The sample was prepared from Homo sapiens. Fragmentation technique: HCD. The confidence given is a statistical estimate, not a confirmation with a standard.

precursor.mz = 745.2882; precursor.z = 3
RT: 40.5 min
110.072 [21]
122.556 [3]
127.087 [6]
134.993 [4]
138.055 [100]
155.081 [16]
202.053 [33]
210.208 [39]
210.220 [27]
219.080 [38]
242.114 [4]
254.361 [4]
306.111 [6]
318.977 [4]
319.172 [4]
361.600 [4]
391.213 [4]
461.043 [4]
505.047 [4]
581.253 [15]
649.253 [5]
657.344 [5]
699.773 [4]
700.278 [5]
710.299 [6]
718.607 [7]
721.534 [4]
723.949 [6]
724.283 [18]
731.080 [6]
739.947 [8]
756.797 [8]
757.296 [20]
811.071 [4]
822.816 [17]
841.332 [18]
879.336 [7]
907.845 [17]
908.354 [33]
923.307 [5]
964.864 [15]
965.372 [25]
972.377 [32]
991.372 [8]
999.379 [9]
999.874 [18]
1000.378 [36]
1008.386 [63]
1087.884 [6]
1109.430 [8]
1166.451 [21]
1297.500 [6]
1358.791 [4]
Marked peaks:
1008.386: y(18)^2+
219.080: b(2)
1000.378: y(18)-NH3^2+ iso1
908.354: y(16)^2+ iso1
972.377: y(8)
965.372: y(17)^2+ iso1
110.072: immonium H
1166.451: y(10)
999.874: y(18)-NH3^2+
841.332: y(7)
907.845: y(16)^2+
155.081: b(2)-CH4SO
964.864: y(17)^2+
581.253: y(5)
999.379: y(18)-H2O^2+
1109.430: y(9)
756.797: y(13)^2+
879.336: y(15)^2+
710.299: y(6)
1297.500: y(11)
723.949: precursor-CH4SO^3+
306.111: b(3)
700.278: y(12)^2+ iso1
649.253: y(11)^2+
699.773: y(12)^2+
319.172: y(3)
242.114: b(3)-CH4SO
Suggested sequence: AM[+15.9949]SNGNMNTMGHMMEMMGSR (99%)
Chemical formula: C83H140N28O30S7
Calculated monoisotopic mass: 2232.8335 Da
Precursor error: +4.1 ppm
Matched intensity: 56%
Bonds covered: 14 of 19
From protein: Cyclic AMP-responsive element-binding protein 5 (CREB5, Q02930)
Measured neutral mass: 2232.843 Da